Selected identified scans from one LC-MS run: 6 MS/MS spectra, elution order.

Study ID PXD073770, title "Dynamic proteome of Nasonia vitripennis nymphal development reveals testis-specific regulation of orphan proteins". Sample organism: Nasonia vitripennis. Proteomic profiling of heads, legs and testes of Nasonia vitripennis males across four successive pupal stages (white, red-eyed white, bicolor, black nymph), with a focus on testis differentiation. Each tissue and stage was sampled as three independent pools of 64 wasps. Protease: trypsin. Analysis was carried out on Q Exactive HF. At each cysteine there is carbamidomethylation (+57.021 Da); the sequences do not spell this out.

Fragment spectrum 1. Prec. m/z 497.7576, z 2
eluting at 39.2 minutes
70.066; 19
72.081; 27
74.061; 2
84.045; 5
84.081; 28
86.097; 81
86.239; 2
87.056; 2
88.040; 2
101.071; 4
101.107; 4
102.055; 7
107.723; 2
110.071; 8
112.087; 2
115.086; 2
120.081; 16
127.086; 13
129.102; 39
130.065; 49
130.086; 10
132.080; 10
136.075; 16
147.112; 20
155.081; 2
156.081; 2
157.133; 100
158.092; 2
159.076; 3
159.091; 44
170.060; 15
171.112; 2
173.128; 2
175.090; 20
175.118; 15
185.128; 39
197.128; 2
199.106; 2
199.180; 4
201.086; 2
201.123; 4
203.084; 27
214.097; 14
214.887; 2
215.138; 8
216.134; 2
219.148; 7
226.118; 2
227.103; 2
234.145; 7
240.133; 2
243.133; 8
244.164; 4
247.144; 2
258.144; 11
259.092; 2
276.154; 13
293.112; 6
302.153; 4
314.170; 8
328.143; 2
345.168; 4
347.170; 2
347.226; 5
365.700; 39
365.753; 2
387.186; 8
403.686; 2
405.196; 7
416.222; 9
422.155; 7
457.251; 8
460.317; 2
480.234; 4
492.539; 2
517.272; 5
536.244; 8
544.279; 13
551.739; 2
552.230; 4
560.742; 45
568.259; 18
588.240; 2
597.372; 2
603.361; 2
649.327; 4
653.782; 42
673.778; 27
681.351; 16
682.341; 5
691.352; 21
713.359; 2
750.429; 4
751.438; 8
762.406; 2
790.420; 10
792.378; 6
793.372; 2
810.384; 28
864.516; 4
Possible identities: {"ALEIYEEK": "99%"}
Monoisotopic mass: 993.5019 Da
Residues whose order the peaks leave open: A1-L2
Matched peaks: 157.133 a(2)+, 86.097 immonium L/I, 129.102 y(1)-H2O+, 185.128 b(2)+, 84.081 immonium K-NH3, 810.384 y(6)+, 147.112 y(1)+, 568.259 y(4)+, 136.075 immonium Y, 276.154 y(2)+, 258.144 y(2)-H2O+, 130.086 y(1)-NH3+, 314.170 b(3)+, 387.186 y(3)-H2O+, 102.055 immonium E, 422.155 internal YEE, 405.196 y(3)+, 792.378 y(6)-H2O+, 84.045 immonium E-H2O, 101.107 immonium K

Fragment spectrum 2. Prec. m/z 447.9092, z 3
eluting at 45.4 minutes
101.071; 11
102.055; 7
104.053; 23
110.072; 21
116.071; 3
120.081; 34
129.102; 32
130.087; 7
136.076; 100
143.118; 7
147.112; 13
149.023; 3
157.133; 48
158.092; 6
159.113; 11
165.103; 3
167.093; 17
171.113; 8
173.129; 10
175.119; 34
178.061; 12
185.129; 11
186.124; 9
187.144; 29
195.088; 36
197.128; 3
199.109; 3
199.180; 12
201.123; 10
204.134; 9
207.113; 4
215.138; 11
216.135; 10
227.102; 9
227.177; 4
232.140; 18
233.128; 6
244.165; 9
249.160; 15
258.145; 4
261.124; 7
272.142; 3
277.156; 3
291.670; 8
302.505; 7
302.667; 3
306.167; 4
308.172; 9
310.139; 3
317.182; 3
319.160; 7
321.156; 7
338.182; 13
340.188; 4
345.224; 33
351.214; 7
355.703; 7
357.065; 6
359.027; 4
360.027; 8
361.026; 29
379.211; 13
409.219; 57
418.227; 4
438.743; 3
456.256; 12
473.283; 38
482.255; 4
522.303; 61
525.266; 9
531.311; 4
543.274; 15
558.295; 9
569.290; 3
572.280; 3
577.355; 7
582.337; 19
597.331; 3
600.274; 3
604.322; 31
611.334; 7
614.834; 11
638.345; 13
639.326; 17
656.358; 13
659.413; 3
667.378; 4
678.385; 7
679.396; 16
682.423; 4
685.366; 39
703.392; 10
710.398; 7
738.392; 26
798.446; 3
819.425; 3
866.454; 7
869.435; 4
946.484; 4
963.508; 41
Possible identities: {"ALGHPYVMQLGR": "99%"}
Monoisotopic mass: 1340.7023 Da
Residues whose order the peaks leave open: A1-L2, G3-H4
Matched peaks: 136.076 immonium Y, 157.133 a(2)+, 963.508 y(8)+, 473.283 y(4)+, 175.119 y(1)+, 345.224 y(3)+, 604.322 y(5)+, 738.392 b(7)+, 104.053 immonium M, 110.072 immonium H, 232.140 y(2)+, 639.326 b(6)+, 379.211 b(4)+, 456.256 y(4)-NH3+, 101.071 immonium Q, 185.129 b(2)+, 703.392 y(6)+, 308.172 internal LGH, 611.334 a(6)+, 866.454 y(7)+, 710.398 a(7)+, 351.214 a(4)+, 158.092 y(1)-NH3+, 482.255 y(8)++, 869.435 b(8)+, 946.484 y(8)-NH3+, 302.667 y(5)++
Apparently also in the isolation window: SKTPEIYLAYR [z=3] - 216.135 b(2)+, 317.182 b(3)+, 338.182 y(2)+, 409.219 y(3)+, 522.303 y(4)+, 543.274 b(5)+, 656.358 b(6)+, 685.366 y(5)+, 798.446 y(6)+, 819.425 b(7)+

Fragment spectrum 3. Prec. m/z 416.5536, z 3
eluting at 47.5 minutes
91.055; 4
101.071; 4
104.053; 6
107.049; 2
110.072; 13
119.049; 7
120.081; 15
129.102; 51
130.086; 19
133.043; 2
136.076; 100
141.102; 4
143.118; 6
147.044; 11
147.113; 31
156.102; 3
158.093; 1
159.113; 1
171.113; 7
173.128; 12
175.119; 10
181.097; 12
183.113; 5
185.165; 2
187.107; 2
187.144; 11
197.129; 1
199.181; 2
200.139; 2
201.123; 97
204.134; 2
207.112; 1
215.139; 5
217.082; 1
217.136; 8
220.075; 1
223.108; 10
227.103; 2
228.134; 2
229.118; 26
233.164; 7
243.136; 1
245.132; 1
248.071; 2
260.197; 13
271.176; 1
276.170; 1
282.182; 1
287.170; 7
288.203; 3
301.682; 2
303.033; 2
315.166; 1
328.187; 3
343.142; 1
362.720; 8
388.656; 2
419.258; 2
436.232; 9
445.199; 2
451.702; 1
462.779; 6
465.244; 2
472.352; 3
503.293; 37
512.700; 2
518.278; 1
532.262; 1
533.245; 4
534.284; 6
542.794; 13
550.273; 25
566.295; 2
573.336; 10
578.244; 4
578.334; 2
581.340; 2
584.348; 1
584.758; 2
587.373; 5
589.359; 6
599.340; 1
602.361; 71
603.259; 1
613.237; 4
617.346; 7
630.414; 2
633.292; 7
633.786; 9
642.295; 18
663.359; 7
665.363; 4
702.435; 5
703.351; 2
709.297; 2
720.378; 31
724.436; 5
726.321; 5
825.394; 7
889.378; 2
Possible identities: {"YCSLHDLVIK": "99%"}
Monoisotopic mass: 1246.6380 Da
Residues whose order the peaks leave open: none
Matched peaks: 136.076 immonium Y, 129.102 y(1)-H2O+, 147.113 y(1)+, 130.086 y(1)-NH3+, 260.197 y(2)+, 110.072 immonium H, 542.794 y(9)++, 362.720 y(6)++, 462.779 y(8)++, 534.284 y(9)-NH3++, 724.436 y(6)+, 587.373 y(5)+, 328.187 internal DLV, 472.352 y(4)+, 465.244 internal HDLV, 419.258 y(7)++, 889.378 b(7)+, 133.043 immonium C(cam), 388.656 b(6)++, 445.199 b(7)++
Apparently also in the isolation window: IGINGFGR [z=2] - 171.113 b(2)+, 175.119 y(1)+, 436.232 y(4)+, 550.273 y(5)+, 663.359 y(6)+, 720.378 y(7)+

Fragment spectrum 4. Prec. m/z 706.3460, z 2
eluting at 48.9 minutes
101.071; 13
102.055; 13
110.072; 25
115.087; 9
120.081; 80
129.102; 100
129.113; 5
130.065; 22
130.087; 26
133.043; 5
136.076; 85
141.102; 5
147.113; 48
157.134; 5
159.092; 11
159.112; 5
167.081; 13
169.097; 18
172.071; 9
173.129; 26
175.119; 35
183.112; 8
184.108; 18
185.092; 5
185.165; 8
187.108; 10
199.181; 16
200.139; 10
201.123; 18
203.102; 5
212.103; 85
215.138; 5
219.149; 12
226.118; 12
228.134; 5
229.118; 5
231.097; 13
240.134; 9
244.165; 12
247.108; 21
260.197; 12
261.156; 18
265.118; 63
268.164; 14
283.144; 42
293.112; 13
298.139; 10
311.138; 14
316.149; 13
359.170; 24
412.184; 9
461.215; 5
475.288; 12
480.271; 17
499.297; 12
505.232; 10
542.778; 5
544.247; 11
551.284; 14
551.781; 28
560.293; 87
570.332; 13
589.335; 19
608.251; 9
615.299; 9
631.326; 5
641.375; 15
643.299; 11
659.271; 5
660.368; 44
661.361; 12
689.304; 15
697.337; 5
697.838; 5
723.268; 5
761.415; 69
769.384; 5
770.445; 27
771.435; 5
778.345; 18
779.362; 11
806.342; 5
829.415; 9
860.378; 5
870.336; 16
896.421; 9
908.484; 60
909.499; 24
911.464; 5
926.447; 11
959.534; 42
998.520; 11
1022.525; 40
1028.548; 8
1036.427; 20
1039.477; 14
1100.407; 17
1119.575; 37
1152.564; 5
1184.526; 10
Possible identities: {"EYPNFTANSGAIK": "99%"}
Monoisotopic mass: 1410.6779 Da
Residues whose order the peaks leave open: E1-Y2, S9-A11
Matched peaks: 129.102 y(1)-H2O+, 560.293 y(11)++, 136.076 immonium Y, 120.081 immonium F, 761.415 y(8)+, 265.118 a(2)+, 908.484 y(9)+, 147.113 y(1)+, 660.368 y(7)+, 1022.525 y(10)+, 1119.575 y(11)+, 551.781 y(11)-NH3++, 130.087 y(1)-NH3+, 359.170 internal PNF, 589.335 y(6)+, 551.284 y(11)-H2O++, 293.112 b(2)+, 102.055 a(1)+, 260.197 y(2)+, 475.288 y(5)+, 697.838 precursor-NH3++, 697.337 precursor-H2O++, 806.342 b(7)-NH3+

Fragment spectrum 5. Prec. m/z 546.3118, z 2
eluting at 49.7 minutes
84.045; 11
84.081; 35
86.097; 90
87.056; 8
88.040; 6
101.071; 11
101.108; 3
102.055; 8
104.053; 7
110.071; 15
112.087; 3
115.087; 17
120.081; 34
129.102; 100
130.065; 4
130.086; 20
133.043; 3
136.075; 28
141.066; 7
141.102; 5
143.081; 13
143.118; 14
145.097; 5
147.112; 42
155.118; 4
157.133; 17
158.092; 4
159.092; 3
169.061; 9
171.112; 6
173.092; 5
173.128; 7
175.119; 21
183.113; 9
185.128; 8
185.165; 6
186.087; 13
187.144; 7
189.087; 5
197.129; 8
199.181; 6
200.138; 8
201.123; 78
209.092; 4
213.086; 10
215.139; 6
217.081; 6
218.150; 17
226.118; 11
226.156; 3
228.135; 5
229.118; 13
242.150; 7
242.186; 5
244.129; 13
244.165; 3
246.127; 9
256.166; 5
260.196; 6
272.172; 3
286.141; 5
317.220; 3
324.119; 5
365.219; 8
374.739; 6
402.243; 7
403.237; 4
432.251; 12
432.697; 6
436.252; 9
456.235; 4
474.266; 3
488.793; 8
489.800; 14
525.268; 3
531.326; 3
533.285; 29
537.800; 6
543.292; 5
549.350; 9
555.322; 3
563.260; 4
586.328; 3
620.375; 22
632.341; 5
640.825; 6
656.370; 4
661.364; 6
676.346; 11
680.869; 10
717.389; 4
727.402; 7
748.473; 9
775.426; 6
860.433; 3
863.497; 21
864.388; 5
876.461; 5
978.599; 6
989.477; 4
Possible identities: {"DIDKALAFAK": "90%"}
Monoisotopic mass: 1090.6023 Da
Residues whose order the peaks leave open: A5-L6
Matched peaks: 129.102 y(1)-H2O+, 86.097 immonium L/I, 201.123 a(2)+, 147.112 y(1)+, 84.081 immonium K-NH3, 120.081 immonium F, 620.375 y(6)+, 863.497 y(8)+, 130.086 y(1)-NH3+, 218.150 y(2)+, 229.118 b(2)+, 432.251 y(8)++, 436.252 y(4)+, 748.473 y(7)+, 200.138 y(2)-H2O+, 488.793 y(9)++, 365.219 y(3)+, 727.402 b(7)+, 537.800 precursor-NH3++, 374.739 y(7)++, 88.040 a(1)+, 256.166 internal ALA, 656.370 b(6)+, 101.108 immonium K, 525.268 b(5)-H2O+

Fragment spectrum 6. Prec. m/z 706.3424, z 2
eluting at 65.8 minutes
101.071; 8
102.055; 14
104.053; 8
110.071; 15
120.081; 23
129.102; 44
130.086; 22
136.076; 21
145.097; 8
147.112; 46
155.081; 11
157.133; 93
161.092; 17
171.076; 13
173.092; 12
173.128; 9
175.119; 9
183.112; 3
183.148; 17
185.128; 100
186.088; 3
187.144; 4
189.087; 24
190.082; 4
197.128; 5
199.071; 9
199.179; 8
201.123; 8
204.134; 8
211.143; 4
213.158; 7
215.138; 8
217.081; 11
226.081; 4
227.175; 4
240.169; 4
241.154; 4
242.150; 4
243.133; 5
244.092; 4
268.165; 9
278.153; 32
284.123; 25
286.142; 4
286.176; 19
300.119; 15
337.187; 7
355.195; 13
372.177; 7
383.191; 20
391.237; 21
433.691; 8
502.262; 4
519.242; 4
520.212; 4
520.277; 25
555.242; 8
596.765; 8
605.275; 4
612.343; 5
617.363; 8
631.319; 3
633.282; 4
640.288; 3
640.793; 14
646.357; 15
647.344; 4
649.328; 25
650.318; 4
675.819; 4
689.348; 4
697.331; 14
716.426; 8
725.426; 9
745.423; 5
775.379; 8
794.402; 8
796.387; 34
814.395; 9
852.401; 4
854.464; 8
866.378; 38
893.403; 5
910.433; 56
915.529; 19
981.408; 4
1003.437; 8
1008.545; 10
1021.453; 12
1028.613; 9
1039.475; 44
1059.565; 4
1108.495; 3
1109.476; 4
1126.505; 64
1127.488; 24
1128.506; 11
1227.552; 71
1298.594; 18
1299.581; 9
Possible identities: {"LATSENFEELMK": "99%"}
Monoisotopic mass: 1410.6701 Da
Residues whose order the peaks leave open: none
Matched peaks: 185.128 b(2)+, 157.133 a(2)+, 1227.552 y(10)+, 1126.505 y(9)+, 910.433 y(7)+, 147.112 y(1)+, 1039.475 y(8)+, 129.102 y(1)-H2O+, 796.387 y(6)+, 278.153 y(2)+, 649.328 y(5)+, 520.277 y(4)+, 189.087 internal TS, 120.081 immonium F, 130.086 y(1)-NH3+, 391.237 y(3)+, 286.176 b(3)+, 1298.594 y(11)+, 161.092 internal TS-CO, 640.793 y(11)-H2O++, 697.331 precursor-H2O++, 102.055 immonium E, 171.076 internal TS-H2O, 355.195 b(4)-H2O+, 173.092 internal AT, 1021.453 b(9)+, 217.081 internal SE, 155.081 internal AT-H2O, 268.165 b(3)-H2O+, 199.071 internal SE-H2O, 215.138 internal EL-CO, 145.097 internal AT-CO, 1003.437 b(9)-H2O+, 104.053 immonium M, 555.242 y(9)-NH3++, 372.177 internal EEL, 893.403 y(7)-NH3+, 243.133 internal EL, 1109.476 y(9)-NH3+, 226.081 internal EN-H2O, 605.275 y(10)-H2O++, 519.242 internal FEEL, 244.092 internal EN, 1108.495 y(9)-H2O+